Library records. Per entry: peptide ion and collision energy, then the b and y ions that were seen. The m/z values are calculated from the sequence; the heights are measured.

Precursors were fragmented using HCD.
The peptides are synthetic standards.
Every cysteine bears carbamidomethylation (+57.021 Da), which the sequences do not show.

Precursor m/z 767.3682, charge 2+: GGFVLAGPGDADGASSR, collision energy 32
ion at 175.119, 4 y1
ion at 262.119, 36 b3
ion at 262.151, 2 y2
ion at 349.183, 4 y3
ion at 361.187, 25 b4
ion at 420.220, 1 y4
ion at 466.707, 11 y10++
ion at 474.271, 8 b5
ion at 477.242, 39 y5
ion at 495.218, 8 y11++
ion at 530.736, 2 y12++
ion at 545.308, 5 b6
ion at 587.278, 2 y13++
ion at 592.269, 5 y6
ion at 602.330, 2 b7
ion at 663.306, 28 y7
ion at 778.333, 8 y8
ion at 835.354, 7 y9
ion at 932.407, 54 y10
ion at 989.428, 100 y11
ion at 1060.465, 71 y12
ion at 1173.549, 32 y13
ion at 1272.618, 3 y14

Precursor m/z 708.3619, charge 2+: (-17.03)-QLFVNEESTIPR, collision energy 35
ion at 175.119, 15 y1
ion at 225.123, 4 b2
ion at 272.172, 100 y2
ion at 372.192, 43 b3
ion at 385.256, 14 y3
ion at 471.260, 13 b4
ion at 486.303, 14 y4
ion at 573.336, 42 y5
ion at 585.303, 5 b5
ion at 702.378, 45 y6
ion at 714.346, 21 b6
ion at 831.421, 38 y7
ion at 945.464, 98 y8
ion at 1044.532, 14 y9
ion at 1191.600, 2 y10

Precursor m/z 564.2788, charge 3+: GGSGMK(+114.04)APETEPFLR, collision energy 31
ion at 115.050, 6 b2
ion at 175.119, 12 y1
ion at 202.082, 2 b3
ion at 259.104, 1 b4
ion at 266.666, 26 y4++
ion at 288.203, 3 y2
ion at 390.144, 2 b5
ion at 435.271, 7 y3
ion at 494.759, 23 y8++
ion at 532.324, 100 y4
ion at 632.282, 7 b6
ion at 651.346, 3 y10++
ion at 661.367, 14 y5
ion at 703.319, 26 b7
ion at 716.866, 3 y11++
ion at 762.414, 33 y6
ion at 788.893, 3 y13++
ion at 891.457, 14 y7
ion at 929.415, 6 b9
ion at 988.510, 23 y8
ion at 1030.462, 3 b10
ion at 1059.547, 4 y9

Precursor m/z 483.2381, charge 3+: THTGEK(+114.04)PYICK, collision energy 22
ion at 147.113, 5 y1
ion at 239.114, 14 b2
ion at 307.143, 11 y2
ion at 340.162, 3 b3
ion at 340.675, 45 y5++
ion at 384.685, 57 b6++
ion at 420.228, 12 y3
ion at 433.212, 9 b7++
ion at 461.744, 10 y6++
ion at 514.743, 7 b8++
ion at 526.226, 13 b5
ion at 571.285, 9 b9++
ion at 583.291, 10 y4
ion at 605.300, 17 y9++
ion at 651.301, 5 b10++
ion at 680.344, 100 y5
ion at 768.363, 19 b6

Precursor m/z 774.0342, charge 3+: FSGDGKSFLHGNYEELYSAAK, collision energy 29
ion at 147.113, 70 y1
ion at 218.150, 49 y2
ion at 235.108, 79 b2
ion at 289.187, 27 y3
ion at 292.129, 7 b3
ion at 340.156, 10 b7++
ion at 376.219, 49 y4
ion at 407.156, 22 b4
ion at 464.178, 6 b5
ion at 537.261, 7 y9++
ion at 538.762, 31 b10++
ion at 539.282, 54 y5
ion at 567.272, 18 b11++
ion at 592.273, 19 b6
ion at 624.294, 40 b12++
ion at 652.366, 27 y6
ion at 679.305, 13 b7
ion at 691.323, 61 y12++
ion at 705.826, 16 b13++
ion at 747.865, 12 y13++
ion at 770.347, 67 b14++
ion at 781.409, 45 y7
ion at 821.399, 15 y14++
ion at 826.373, 22 b8
ion at 834.868, 46 b15++
ion at 864.915, 43 y15++
ion at 891.410, 48 b16++
ion at 910.452, 48 y8
ion at 928.963, 9 y16++
ion at 939.457, 43 b9
ion at 957.473, 66 y17++
ion at 972.942, 12 b17++
ion at 1014.987, 22 y18++
ion at 1016.458, 9 b18++
ion at 1043.497, 97 y19++
ion at 1073.515, 34 y9
ion at 1087.013, 63 y20++
ion at 1087.495, 100 b20++
ion at 1187.558, 22 y10
ion at 1244.579, 90 y11
ion at 1381.638, 25 y12
ion at 1494.722, 7 y13

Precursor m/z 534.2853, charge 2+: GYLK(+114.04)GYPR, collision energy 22
ion at 175.119, 6 y1
ion at 221.092, 25 b2
ion at 272.172, 50 y2
ion at 334.176, 19 b3
ion at 367.701, 14 y5++
ion at 424.243, 95 y6++
ion at 435.235, 12 y3
ion at 492.257, 100 y4
ion at 505.775, 24 y7++
ion at 576.314, 48 b4
ion at 633.336, 5 b5
ion at 734.394, 57 y5
ion at 796.399, 41 b6
ion at 847.478, 28 y6
ion at 893.452, 7 b7

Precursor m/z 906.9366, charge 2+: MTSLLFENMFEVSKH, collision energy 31
ion at 156.077, 100 y1
ion at 233.095, 39 b2
ion at 320.127, 35 b3
ion at 371.204, 39 y3
ion at 433.212, 31 b4
ion at 470.272, 27 y4
ion at 546.296, 12 b5
ion at 599.315, 20 y5
ion at 634.292, 7 y10++
ion at 690.834, 13 y11++
ion at 746.383, 24 y6
ion at 747.376, 13 y12++
ion at 790.893, 15 y13++
ion at 877.424, 15 y7
ion at 936.450, 6 b8
ion at 991.467, 32 y8
ion at 1067.490, 7 b9
ion at 1120.509, 45 y9
ion at 1267.578, 92 y10
ion at 1380.662, 43 y11
ion at 1580.778, 4 y13

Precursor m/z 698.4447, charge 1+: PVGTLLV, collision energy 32
ion at 197.128, 38 b2
ion at 231.170, 17 y2
ion at 254.150, 96 b3
ion at 344.254, 3 y3
ion at 355.198, 100 b4
ion at 468.282, 87 b5
ion at 502.324, 2 y5
ion at 581.366, 53 b6
ion at 601.392, 2 y6

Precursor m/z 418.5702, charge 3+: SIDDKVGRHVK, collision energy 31
ion at 147.113, 20 y1
ion at 201.123, 11 b2
ion at 246.181, 5 y2
ion at 348.219, 3 y6++
ion at 412.267, 15 y7++
ion at 469.780, 18 y8++
ion at 504.765, 3 b9++
ion at 527.294, 100 y9++
ion at 554.299, 2 b10++
ion at 583.836, 9 y10++
ion at 596.363, 17 y5
ion at 695.431, 14 y6

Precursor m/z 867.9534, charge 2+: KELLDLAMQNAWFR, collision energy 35
ion at 175.119, 43 y1
ion at 258.145, 27 b2
ion at 322.187, 17 y2
ion at 371.229, 39 b3
ion at 484.313, 24 b4
ion at 508.267, 12 y3
ion at 579.304, 11 y4
ion at 599.340, 27 b5
ion at 693.347, 20 y5
ion at 712.424, 9 b6
ion at 783.461, 10 b7
ion at 821.405, 33 y6
ion at 914.502, 5 b8
ion at 952.446, 75 y7
ion at 1023.483, 100 y8
ion at 1136.567, 78 y9
ion at 1251.594, 83 y10
ion at 1364.678, 38 y11
ion at 1477.762, 22 y12

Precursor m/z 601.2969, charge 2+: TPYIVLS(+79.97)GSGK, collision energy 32
ion at 147.113, 55 y1
ion at 199.108, 56 b2
ion at 204.134, 16 y2
ion at 362.171, 100 b3
ion at 475.255, 38 b4
ion at 515.186, 24 y5
ion at 550.773, 12 y10++
ion at 574.324, 23 b5
ion at 628.270, 23 y6
ion at 727.339, 43 y7
ion at 840.423, 23 y8
ion at 998.459, 11 b9
ion at 1003.486, 26 y9